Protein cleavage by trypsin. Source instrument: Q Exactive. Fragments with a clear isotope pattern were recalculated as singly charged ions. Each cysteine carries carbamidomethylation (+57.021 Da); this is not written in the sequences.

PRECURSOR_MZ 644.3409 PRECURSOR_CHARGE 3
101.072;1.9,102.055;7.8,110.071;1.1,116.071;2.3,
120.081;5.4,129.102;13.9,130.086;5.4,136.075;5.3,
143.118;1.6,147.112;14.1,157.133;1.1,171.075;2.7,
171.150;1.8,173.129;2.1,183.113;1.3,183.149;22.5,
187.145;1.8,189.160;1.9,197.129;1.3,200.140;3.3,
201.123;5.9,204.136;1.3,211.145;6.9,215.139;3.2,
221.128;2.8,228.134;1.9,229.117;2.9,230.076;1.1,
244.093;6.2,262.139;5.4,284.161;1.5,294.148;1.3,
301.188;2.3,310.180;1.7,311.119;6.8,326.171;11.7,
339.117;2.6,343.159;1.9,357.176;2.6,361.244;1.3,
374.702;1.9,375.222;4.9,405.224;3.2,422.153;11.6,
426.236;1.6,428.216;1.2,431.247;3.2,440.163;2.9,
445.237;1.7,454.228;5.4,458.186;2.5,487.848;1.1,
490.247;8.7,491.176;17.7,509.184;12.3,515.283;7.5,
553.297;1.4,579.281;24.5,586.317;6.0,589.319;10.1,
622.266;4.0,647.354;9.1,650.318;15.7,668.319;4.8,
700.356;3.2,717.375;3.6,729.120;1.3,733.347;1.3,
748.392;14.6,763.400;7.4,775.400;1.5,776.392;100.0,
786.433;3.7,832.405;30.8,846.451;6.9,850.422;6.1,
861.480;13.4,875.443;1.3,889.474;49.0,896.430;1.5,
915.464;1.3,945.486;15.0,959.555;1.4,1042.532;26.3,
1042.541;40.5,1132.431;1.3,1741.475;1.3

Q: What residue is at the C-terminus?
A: Lysine (K).

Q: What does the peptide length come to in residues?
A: It has 16 residues.

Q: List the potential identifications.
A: TFRIEEIPLDQVDLDK (very high, 99%)

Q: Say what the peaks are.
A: y1+ 147.112 | y2+ 262.139 | y3+ 375.222 | y4+ 490.247 | y5+ 589.319 | y6+ 717.375 | y7+ 832.405 | y8+ 945.486 | y9+ 1042.541 | b3+ 405.224 | b5+ 647.354 | b6+ 776.392 | b7+ 889.474 | b7++ 445.237 | y1-H2O+ 129.102 | y1-NH3+ 130.086 | y6-NH3+ 700.356 | a2+ 221.128 | a6+ 748.392 | a7+ 861.480 | internal IP-CO 183.149 | internal QV-CO 200.140 | internal LD-CO 201.123 | internal IP 211.145 | internal QV 228.134 | internal LD 229.117 | internal DQ 244.093 | internal PLD 326.171 | internal DQV 343.159 | internal LDQ 357.176 | internal PLDQ 454.228 | internal DQVD 458.186 | internal PLDQV 553.297 | internal PLDQVD 668.319 | Q immonium 101.072 | E immonium 102.055 | F immonium 120.081

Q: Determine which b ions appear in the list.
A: b3, b5, b6 and b7.